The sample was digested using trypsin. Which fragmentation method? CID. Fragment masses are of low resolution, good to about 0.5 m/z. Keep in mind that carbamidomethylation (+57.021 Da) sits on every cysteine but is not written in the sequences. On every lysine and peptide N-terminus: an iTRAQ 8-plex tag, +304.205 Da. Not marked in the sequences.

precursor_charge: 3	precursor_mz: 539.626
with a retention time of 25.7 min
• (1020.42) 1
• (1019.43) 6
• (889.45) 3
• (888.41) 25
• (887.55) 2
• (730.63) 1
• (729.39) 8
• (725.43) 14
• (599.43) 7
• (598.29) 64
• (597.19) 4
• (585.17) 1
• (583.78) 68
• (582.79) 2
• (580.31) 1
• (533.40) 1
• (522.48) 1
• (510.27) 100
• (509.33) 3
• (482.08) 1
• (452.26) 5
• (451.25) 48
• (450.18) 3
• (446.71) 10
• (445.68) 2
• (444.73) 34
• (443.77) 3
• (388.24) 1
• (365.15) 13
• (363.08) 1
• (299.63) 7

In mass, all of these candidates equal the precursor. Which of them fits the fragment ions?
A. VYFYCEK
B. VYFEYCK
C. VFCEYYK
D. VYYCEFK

D fits best. b and y ions that find a matching peak: 3 for A, 2 for B, 2 for C and 7 for D.

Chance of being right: 0.90
Peak labels:
299.63 → y2²⁺
444.73 → y4²⁺
451.25 → y1
452.26 → y1 isotope
510.27 → b5²⁺
583.78 → b6²⁺
598.29 → y2
599.43 → y2 isotope
887.55 → y4
1019.43 → b5
1020.42 → b5 isotope